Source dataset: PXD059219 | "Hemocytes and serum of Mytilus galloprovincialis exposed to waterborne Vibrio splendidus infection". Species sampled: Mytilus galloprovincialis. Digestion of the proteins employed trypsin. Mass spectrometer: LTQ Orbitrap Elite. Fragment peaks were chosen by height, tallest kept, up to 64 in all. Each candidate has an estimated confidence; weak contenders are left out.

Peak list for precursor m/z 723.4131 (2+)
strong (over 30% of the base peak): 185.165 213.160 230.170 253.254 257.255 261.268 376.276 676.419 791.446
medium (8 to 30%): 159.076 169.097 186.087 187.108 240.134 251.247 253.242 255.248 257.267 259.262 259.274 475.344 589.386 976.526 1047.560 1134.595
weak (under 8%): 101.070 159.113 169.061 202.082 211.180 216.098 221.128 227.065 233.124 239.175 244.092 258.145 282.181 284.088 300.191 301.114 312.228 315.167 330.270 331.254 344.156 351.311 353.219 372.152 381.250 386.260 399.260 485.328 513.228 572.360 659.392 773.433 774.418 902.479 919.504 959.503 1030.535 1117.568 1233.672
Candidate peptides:
1. VLVSAGQDSNVK[TMT6plex] (prob. 99%)
Modified residues: a TMT 6/10/11-plex tag on K12
Chemical formula: C59[13C]4H109N16[15N]O21
Monoisotopic mass: 1444.8088 Da
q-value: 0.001
Source protein: Actin-interacting protein 1 (MGAL_10B076930, A0A8B6HDB4)
Residues whose order the peaks leave open: V1-L2
Annotated peaks: imm Q at 101.070; int. SA at 159.076; int. VS-CO at 159.113; int. VS-H2O at 169.097; a2 at 185.165; int. GQ at 186.087; int. VS at 187.108; int. SN at 202.082; b2 at 213.160; int. SAG at 216.098; cleaved tag at 230.170; int. VSA-H2O at 240.134; int. QD at 244.092; int. VSA at 258.145; int. LVS-H2O at 282.181; int. LVS at 300.191; int. GQD at 301.114; b3 at 312.228; int. VSAG at 315.167; int. SAGQ at 344.156; int. AGQD at 372.152; y1 at 376.276; b4-H2O at 381.250; b4 at 399.260; y2 at 475.344; y3-NH3 at 572.360; y3 at 589.386; y4-NH3 at 659.392; y4 at 676.419; y5-H2O at 773.433; y5-NH3 at 774.418; y5 at 791.446; y6-NH3 at 902.479; y6 at 919.504; y7-NH3 at 959.503; y7 at 976.526; y8-NH3 at 1030.535; y8 at 1047.560; y9-NH3 at 1117.568; y9 at 1134.595; y10 at 1233.672